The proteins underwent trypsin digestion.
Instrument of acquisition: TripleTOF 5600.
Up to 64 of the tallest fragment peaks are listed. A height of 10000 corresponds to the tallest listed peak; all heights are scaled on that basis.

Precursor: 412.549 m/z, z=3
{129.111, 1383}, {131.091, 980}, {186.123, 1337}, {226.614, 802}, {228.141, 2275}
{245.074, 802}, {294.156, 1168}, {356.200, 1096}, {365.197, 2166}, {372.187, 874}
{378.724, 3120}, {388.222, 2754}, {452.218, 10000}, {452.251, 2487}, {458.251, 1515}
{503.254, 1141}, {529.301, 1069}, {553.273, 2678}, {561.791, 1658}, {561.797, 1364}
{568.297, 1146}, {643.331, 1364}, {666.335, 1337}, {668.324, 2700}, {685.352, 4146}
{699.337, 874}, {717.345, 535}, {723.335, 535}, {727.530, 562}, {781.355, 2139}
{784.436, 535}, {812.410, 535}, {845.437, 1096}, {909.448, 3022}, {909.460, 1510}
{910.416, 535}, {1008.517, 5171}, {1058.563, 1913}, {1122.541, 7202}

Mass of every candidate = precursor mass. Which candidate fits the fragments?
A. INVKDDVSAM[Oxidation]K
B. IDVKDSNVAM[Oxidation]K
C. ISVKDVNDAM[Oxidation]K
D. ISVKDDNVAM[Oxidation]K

INVKDDVSAM[Oxidation]K (A).

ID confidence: 99%
Peak identities: y2 294.156, y3 365.197, y4 452.218, y4^2+ 226.614, y6 666.335, y7 781.355, y8 909.448, y9 1008.517, y10 1122.541, y10^2+ 561.791, b2 228.141, b6 685.352, b7 784.436, y4-CH4SO 388.222, y10-CH4SO 1058.563, y10-NH3^2+ 553.273, b6-NH3 668.324